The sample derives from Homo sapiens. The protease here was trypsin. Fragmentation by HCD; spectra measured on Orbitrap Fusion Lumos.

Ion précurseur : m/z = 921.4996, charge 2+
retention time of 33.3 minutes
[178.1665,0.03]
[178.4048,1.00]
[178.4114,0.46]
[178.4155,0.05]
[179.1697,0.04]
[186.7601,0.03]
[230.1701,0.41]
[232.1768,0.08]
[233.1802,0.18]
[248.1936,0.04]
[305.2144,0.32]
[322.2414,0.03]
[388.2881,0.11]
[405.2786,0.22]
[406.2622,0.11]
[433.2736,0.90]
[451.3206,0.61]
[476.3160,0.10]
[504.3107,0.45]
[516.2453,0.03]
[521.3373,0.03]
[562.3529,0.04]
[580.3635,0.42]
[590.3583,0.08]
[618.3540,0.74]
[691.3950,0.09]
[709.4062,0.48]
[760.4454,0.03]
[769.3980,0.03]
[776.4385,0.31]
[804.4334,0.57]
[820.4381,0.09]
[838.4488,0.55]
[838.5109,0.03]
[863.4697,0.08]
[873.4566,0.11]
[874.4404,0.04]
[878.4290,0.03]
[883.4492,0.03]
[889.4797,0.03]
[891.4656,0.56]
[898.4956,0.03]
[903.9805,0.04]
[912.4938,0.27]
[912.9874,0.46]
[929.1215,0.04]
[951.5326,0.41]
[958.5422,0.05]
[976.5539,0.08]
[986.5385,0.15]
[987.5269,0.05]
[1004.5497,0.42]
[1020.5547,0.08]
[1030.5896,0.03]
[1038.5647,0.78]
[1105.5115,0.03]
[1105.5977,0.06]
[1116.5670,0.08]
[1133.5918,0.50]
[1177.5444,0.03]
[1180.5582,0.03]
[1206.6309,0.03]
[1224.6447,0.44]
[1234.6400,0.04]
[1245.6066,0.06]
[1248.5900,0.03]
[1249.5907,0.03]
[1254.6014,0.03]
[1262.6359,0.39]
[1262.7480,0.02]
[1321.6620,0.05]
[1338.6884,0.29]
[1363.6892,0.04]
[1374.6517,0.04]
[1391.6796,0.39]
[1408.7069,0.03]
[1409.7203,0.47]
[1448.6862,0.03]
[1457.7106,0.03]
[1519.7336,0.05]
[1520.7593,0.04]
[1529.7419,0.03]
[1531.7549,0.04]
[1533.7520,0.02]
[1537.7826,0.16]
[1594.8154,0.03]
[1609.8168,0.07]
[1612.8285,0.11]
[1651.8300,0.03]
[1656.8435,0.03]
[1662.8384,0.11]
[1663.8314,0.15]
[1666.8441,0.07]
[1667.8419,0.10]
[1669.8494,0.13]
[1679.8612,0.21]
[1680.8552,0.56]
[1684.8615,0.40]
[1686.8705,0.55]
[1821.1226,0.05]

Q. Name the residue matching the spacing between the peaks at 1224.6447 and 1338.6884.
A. The gap amounts to 114.0437; the matching residue is asparagine (N) at residue mass 114.0429.

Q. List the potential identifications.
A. (+304.21)-QANWSLEEEK(+304.21)
Estimated confidence: 99%
Not ruled out: n/a

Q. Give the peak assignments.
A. 305.21 tag ion, 405.28 a1, 433.27 b1, 451.32 y1, 476.32 a2, 504.31 b2, 516.25 int(WSLE), 562.35 y2-H2O, 580.36 y2, 590.36 a3, 618.35 b3, 691.40 y3-H2O, 709.41 y3, 776.44 a4, 804.43 b4, 820.44 y4-H2O, 838.45 y4, 863.47 a5, 873.46 b5-H2O, 874.44 b5-NH3, 891.47 b5, 912.49 precursor-H2O 2+, 912.99 precursor-NH3 2+, 951.53 y5, 976.55 a6, 986.54 b6-H2O, 987.53 b6-NH3, 1004.55 b6, 1020.55 y6-H2O, 1038.56 y6, 1105.60 a7, 1116.57 b7-NH3, 1133.59 b7, 1206.63 y7-H2O, 1224.64 y7, 1234.64 a8, 1245.61 b8-NH3, 1262.64 b8, 1321.66 y8-NH3, 1338.69 y8, 1363.69 a9, 1374.65 b9-NH3, 1391.68 b9, 1409.72 y9

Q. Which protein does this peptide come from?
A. Abscission/NoCut checkpoint regulator (ZFYVE19, Q96K21), residues 296 to 305.

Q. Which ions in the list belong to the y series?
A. y1, y2, y3, y4, y5, y6, y7, y8 and y9.